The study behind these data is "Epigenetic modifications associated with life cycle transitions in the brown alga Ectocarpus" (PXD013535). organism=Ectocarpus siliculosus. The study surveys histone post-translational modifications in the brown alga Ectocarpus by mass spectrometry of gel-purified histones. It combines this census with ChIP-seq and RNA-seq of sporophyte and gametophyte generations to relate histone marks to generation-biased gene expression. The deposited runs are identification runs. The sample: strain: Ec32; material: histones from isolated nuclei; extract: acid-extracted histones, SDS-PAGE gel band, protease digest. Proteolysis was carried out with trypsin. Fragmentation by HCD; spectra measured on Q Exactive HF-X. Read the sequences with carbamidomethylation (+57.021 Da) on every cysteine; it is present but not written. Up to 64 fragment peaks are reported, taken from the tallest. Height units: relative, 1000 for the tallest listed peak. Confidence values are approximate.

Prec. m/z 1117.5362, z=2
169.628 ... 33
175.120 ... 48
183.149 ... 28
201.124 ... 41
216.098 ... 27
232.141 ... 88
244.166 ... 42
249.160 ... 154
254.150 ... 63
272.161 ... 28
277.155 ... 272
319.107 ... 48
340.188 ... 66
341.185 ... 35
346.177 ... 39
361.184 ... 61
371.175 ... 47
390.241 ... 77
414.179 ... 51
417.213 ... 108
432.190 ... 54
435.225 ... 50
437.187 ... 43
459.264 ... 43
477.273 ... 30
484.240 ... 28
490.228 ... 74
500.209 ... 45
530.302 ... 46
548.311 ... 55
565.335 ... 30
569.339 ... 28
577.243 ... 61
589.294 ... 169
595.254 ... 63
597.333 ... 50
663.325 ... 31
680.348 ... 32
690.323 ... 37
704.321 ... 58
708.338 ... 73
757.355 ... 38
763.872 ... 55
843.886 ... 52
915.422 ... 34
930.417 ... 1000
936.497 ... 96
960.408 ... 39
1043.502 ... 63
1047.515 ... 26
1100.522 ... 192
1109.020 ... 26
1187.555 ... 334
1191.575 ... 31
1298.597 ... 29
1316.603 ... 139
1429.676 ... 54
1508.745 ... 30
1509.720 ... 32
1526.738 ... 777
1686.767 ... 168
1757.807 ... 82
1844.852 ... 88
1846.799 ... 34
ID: LYLSACPLESGIPEDVEEGR, probability 0.99
Modified residues: only the fixed ones; Share of listed intensity explained: 83%; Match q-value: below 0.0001; Protein: EF2, translation elongation factor 2 (EF2, D7FZQ6); Position in protein: 625-644; Measured neutral mass: 2233.058 Da; Residues whose order the peaks leave open: L1-Y2, P13-E14
What each peak is:
169.628 ... 33 [?]
175.120 ... 48 [y1]
183.149 ... 28 [?]
201.124 ... 41 [internal LS]
216.098 ... 27 [?]
232.141 ... 88 [y2]
244.166 ... 42 [?]
249.160 ... 154 [a2]
254.150 ... 63 [internal LSA-H2O]
272.161 ... 28 [internal LSA]
277.155 ... 272 [b2]
319.107 ... 48 [internal SAC]
340.188 ... 66 [internal PLE]
341.185 ... 35 [?]
346.177 ... 39 [?]
361.184 ... 61 [y3]
371.175 ... 47 [internal CPL]
390.241 ... 77 [b3]
414.179 ... 51 [?]
417.213 ... 108 [?]
432.190 ... 54 [internal LSAC]
435.225 ... 50 [internal YLSA]
437.187 ... 43 [?]
459.264 ... 43 [b4-H2O]
477.273 ... 30 [b4]
484.240 ... 28 [internal PLESG]
490.228 ... 74 [y4]
500.209 ... 45 [?]
530.302 ... 46 [b5-H2O]
548.311 ... 55 [b5]
565.335 ... 30 [?]
569.339 ... 28 [?]
577.243 ... 61 [?]
589.294 ... 169 [y5]
595.254 ... 63 [?]
597.333 ... 50 [?]
663.325 ... 31 [?]
680.348 ... 32 [a6]
690.323 ... 37 [b6-H2O]
704.321 ... 58 [y6]
708.338 ... 73 [b6]
757.355 ... 38 [?]
763.872 ... 55 [y14^2+]
843.886 ... 52 [y15^2+]
915.422 ... 34 [?]
930.417 ... 1000 [y8]
936.497 ... 96 [?]
960.408 ... 39 [?]
1043.502 ... 63 [y9]
1047.515 ... 26 [b9]
1100.522 ... 192 [y10]
1109.020 ... 26 [precursor-NH3^2+]
1187.555 ... 334 [y11]
1191.575 ... 31 [b11]
1298.597 ... 29 [y12-H2O]
1316.603 ... 139 [y12]
1429.676 ... 54 [y13]
1508.745 ... 30 [?]
1509.720 ... 32 [y14-NH3]
1526.738 ... 777 [y14]
1686.767 ... 168 [y15]
1757.807 ... 82 [y16]
1844.852 ... 88 [y17]
1846.799 ... 34 [?]